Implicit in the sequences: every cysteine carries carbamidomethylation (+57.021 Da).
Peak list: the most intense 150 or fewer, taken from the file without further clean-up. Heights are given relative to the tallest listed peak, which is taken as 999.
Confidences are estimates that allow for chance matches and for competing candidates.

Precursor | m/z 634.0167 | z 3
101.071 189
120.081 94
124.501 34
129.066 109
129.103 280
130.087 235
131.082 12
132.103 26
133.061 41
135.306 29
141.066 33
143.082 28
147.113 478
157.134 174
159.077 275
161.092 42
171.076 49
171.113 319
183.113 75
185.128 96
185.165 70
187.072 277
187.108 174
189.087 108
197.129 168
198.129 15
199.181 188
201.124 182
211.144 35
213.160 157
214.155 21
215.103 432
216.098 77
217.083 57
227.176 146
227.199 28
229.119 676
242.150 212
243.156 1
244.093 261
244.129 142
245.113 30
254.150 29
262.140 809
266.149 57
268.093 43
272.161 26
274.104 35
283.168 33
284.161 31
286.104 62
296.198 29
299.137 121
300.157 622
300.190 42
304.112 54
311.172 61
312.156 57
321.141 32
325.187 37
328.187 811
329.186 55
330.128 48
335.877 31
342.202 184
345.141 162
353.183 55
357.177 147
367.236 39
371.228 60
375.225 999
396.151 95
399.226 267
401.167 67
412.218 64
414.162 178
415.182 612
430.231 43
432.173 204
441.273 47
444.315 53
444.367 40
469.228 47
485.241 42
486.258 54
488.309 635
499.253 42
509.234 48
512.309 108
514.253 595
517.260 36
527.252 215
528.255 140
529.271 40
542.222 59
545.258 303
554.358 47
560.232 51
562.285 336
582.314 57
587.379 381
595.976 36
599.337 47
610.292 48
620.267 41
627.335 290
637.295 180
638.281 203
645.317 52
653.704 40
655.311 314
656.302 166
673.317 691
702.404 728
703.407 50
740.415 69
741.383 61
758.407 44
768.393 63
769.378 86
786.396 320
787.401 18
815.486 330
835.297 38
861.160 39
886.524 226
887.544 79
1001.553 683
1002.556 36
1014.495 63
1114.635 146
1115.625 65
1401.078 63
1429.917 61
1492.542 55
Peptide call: IGASTDQILDALDVILDK - 0.99
Elemental formula: C83H142N20O30
Calculated monoisotopic mass: 1899.0201 Da
Matched intensity: 76%
Bonds covered: 15 of 17
Source protein: Chaperone protein ClpB (clpB, A0AA87TF51)
Precursor neutral mass: 1899.028 Da
Residues the ladder does not order: I1-G2, S4-T5
Identified fragments:
immonium Q	101.071
internal GA	129.066
y1-H2O	129.103
y1-NH3	130.087
internal AS-CO	131.082
internal AS-H2O	141.066
y1	147.113
internal AL-CO	157.134
internal AS	159.077
internal ST-CO	161.092
internal ST-H2O	171.076
b2	171.113
internal AL	185.128
internal VI-CO	185.165
internal DA	187.072
internal DV-CO	187.108
internal ST	189.087
internal IL-CO	199.181
internal LD-CO	201.124
internal VI	213.160
a3	214.155
internal DV	215.103
internal GAS	216.098
internal TD	217.083
internal IL	227.176
internal LD	229.119
b3	242.150
b3 isotope	243.156
internal DQ	244.093
y2-H2O	244.129
y2-NH3	245.113
y2	262.140
internal STD-H2O	286.104
internal LDA	300.157
internal STD	304.112
b4-H2O	311.172
internal LDV	328.187
internal ILD	342.202
internal TDQ	345.141
internal DQI	357.177
y3	375.225
internal ALDV	399.226
b5-H2O	412.218
internal DALD	415.182
b5	430.231
internal STDQ	432.173
internal LDVI	441.273
y4	488.309
a6	517.260
b6-H2O	527.252
b6-H2O isotope	528.255
b6	545.258
y5	587.379
a7	645.317
b7-H2O	655.311
b7	673.317
y6	702.404
y6 isotope	703.407
a8	758.407
b8-H2O	768.393
b8-NH3	769.378
b8	786.396
b8 isotope	787.401
y7	815.486
y8	886.524
y9	1001.553
y9 isotope	1002.556
y10	1114.635

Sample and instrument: Sample details: material: cell pellet. Digestion of the proteins employed trypsin. Instrument of acquisition: Q Exactive.